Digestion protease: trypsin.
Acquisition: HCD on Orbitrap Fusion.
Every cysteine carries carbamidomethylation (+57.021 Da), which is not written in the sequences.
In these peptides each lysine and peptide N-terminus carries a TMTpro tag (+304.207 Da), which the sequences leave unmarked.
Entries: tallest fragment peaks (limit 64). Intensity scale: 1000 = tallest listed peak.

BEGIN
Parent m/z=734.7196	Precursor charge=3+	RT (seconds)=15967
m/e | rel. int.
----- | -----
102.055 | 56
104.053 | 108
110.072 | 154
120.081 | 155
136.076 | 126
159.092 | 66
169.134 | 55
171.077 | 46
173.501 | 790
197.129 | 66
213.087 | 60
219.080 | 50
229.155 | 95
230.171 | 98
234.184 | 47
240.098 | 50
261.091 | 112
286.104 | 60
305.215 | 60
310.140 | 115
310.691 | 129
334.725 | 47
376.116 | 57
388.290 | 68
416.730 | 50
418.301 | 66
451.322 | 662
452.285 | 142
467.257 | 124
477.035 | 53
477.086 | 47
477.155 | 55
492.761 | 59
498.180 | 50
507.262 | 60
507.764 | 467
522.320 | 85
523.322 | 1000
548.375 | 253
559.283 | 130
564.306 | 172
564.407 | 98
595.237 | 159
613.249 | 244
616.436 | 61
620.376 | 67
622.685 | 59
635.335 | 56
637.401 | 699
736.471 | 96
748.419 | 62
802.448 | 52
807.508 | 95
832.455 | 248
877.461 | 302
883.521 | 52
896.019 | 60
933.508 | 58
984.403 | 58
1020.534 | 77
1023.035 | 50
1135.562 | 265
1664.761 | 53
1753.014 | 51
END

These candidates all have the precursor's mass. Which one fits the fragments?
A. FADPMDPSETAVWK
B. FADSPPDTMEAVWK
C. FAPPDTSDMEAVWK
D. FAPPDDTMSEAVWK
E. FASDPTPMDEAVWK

C fits best.

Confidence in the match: 0.99
Interpreted peaks: b2 = 523.322, y2 = 637.401, y1 = 451.322, b8 = 1135.562, b5 = 832.455, int PPDTSD = 613.249, immonium F = 120.081, b1 = 452.285, y2-NH3++ = 310.691, int PPD = 310.140, int ME = 261.091, immonium M = 104.053, y3 = 736.471, y4 = 807.508, b7 = 1020.534, b3 = 620.376, immonium W = 159.092, int PD = 213.087, whole tag = 305.215, b6 = 933.508, int DME = 376.116, immonium E = 102.055, y8++ = 635.335